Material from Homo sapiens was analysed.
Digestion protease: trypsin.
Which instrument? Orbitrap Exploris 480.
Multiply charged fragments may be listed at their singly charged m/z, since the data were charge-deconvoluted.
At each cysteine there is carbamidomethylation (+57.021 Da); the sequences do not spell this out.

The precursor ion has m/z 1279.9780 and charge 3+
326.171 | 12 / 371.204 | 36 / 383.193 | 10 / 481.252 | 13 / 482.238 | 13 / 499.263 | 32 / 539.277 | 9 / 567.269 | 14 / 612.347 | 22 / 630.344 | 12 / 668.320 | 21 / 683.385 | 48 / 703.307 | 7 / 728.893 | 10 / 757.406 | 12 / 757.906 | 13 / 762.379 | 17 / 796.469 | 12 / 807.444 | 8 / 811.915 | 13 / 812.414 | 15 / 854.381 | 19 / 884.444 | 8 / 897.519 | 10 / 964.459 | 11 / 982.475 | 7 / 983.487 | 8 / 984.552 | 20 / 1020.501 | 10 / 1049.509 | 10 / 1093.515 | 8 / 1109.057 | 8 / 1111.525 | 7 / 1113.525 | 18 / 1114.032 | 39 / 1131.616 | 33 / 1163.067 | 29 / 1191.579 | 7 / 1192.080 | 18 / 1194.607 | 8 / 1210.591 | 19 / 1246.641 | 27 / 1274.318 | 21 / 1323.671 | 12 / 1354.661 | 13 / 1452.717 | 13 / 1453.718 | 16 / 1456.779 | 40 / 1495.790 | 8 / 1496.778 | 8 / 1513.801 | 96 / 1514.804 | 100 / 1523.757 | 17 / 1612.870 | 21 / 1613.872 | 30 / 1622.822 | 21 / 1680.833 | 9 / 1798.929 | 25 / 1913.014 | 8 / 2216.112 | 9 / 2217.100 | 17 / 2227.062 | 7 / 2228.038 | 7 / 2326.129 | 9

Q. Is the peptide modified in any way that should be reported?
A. No, there is none to report.

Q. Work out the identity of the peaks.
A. 371.20 (y3 +HSK) | 499.26 (y4 +Q) | 612.35 (y5 +I) | 683.39 (y6 +A) | 796.47 (y7 +I) | 897.52 (y8 +T) | 984.55 (y9 +S) | 1131.62 (y10 +F) | 1246.64 (y11 +D) | 1456.78 (y13 +PI) | 728.89 (y13++) | 1513.80 (y14 +G) | 757.41 (y14++) | 1612.87 (y15 +V) | 1798.93 (y17 +GE) | 2216.11 (y21) | 567.27 (b5) | 668.32 (b6 +T) | 854.38 (b8 +GE) | 982.48 (b9 +K) | 1111.53 (b10 +E) | 1210.59 (b11 +V) | 1323.67 (b12 +L) | 1452.72 (b13 +E) | 1523.76 (b14 +A) | 762.38 (b14++) | 1622.82 (b15 +V) | 811.92 (b15++) | 1020.50 (b19++) | 1113.53 (b21++ +GE) | 1163.07 (b22++ +V) | 1191.58 (b23++ +G) | 481.25 (y4-H2O) | 482.24 (y4-NH3) | 1495.79 (y14-H2O) | 1496.78 (y14-NH3) | 964.46 (b9-H2O) | 1093.52 (b10-H2O) | 539.28 (a5) | 326.17 (int. PID) | 383.19 (int. EVGP) | 757.91 (y14++ iso1) | 812.41 (b15++ iso1) | 1114.03 (b21++ iso1) | 1192.08 (b23++ iso1) | 1453.72 (b13 iso1) | 1514.80 (y14 iso1) | 1613.87 (y15 iso1) | 2217.10 (y21 iso1)

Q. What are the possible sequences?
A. MAINHTGEKEVLEAVGSCLGEVGPIDFSTIAIQHSK [almost certain, 99%]

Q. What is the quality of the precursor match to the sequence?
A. By calculation the m/z is 1279.9765, which means an error of +1.2 ppm.

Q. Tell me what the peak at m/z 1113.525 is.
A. m/z 1113.525 is assigned as b21++, that is, the first 21 residues (MAINHTGEKEVLEAVGSCLGE), charge 2+.